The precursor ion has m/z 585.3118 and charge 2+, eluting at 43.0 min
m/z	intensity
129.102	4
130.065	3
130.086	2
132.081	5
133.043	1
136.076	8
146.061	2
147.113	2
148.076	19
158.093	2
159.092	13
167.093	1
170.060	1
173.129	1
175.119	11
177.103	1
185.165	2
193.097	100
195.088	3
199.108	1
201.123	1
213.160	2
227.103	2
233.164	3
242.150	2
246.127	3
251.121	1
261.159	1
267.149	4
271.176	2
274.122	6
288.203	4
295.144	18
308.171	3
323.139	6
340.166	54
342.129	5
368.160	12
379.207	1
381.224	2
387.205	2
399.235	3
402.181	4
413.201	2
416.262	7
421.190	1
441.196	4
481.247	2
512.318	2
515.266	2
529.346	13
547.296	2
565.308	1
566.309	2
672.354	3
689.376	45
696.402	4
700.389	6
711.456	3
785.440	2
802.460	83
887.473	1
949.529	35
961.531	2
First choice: [Carbamidomethyl]-YFLC[Carbamidomethyl]LQLR
Conf.: highly likely
Modified residues: carbamidomethylation on the N-terminus and carbamidomethylation on C4 | Chemical formula: C54H84N14O13S | Calculated mass: 1168.6063 Da | Bond coverage: 7 of 7 | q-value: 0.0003 | Protein: Band 4.1-like protein 2 (EPB41L2, O43491) | Residues: 311-318 | Taxon: Homo sapiens
Peak assignments:
133.043,immonium C(cam)
136.076,immonium Y
158.093,y1-NH3
175.119,y1
193.097,a1
233.164,int(FL-CO)
242.150,int(LQ)
246.127,int(LC[Carbamidomethyl]-CO)
261.159,int(FL)
271.176,y2-NH3
274.122,int(LC[Carbamidomethyl])
288.203,y2
340.166,a2
368.160,b2
387.205,int(LC[Carbamidomethyl]L)
399.235,y3-NH3
402.181,int(C[Carbamidomethyl]LQ)
416.262,y3
421.190,int(FLC[Carbamidomethyl])
481.247,b3
512.318,y4-NH3
515.266,int(LC[Carbamidomethyl]LQ)
529.346,y4
672.354,y5-NH3
689.376,y5
785.440,y6-NH3
802.460,y6
949.529,y7

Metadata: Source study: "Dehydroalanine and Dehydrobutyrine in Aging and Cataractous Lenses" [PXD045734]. Source organism: Homo sapiens. Sample conditions: material: lens fiber cells; extract: urea-insoluble fraction. The digesting enzyme was trypsin. Acquisition details: instrument Q Exactive, fragmentation HCD.